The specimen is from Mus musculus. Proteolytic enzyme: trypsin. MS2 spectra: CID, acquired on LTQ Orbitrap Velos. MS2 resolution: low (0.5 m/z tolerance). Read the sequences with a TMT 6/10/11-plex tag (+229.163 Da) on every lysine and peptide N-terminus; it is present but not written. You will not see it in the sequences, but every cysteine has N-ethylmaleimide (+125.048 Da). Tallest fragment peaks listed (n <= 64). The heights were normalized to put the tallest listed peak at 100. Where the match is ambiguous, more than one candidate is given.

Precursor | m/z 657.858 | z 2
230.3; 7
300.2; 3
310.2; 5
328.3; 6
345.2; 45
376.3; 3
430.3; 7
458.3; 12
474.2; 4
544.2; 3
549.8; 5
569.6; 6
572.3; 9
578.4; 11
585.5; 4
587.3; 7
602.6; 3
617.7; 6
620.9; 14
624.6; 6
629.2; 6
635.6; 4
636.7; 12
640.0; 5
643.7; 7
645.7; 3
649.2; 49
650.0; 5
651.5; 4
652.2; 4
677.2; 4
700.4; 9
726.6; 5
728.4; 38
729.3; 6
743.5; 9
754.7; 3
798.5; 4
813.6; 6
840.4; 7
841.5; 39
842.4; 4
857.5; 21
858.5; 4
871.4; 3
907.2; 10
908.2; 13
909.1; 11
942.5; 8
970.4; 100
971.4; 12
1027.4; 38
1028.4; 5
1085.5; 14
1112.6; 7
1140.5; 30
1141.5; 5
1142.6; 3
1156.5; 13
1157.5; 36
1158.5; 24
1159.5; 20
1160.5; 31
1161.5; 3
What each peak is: 345.2 y3 +GIR | 474.2 y4 +E | 587.3 y5 +L | 743.5 y7 +GV | 857.5 y8 +N | 458.3 b1 +C | 572.3 b2 +N | 629.2 b3 +G | 728.4 b4 +V | 841.5 b5 +L | 970.4 b6 +E | 1027.4 b7 +G | 1140.5 b8 +I | 840.4 y8-NH3 | 430.3 a1 | 544.2 a2 | 700.4 a4 | 942.5 a6 | 1112.6 a8 | 649.2 precursor-H2O²⁺ | 729.3 b4+i | 842.4 b5+i | 858.5 y8+i | 971.4 b6+i | 1028.4 b7+i | 1141.5 b8+i
Peptide matches:
1) CNGVLEGIR	0.99
Calculated mass: 1313.6965 Da
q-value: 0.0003
Measured neutral mass: 1313.701 Da